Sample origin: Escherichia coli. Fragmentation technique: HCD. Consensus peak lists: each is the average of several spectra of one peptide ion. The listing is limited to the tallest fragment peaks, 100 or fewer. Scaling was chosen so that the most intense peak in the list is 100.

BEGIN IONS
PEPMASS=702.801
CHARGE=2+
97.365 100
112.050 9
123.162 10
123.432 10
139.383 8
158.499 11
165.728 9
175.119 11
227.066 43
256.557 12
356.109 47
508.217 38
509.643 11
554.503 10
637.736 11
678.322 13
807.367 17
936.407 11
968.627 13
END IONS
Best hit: E(-18.01)N(+0.98)ELEEAVMSDR [high]
Formula: C56H89N15O25S
Share of listed intensity explained: 46%
Order not shown by the fragments: E1-N2, A7-V8, M9-D11
Annotation:
175.119,y1
227.066,b2
356.109,b3
508.217,y4
678.322,y6
807.367,y7
936.407,y8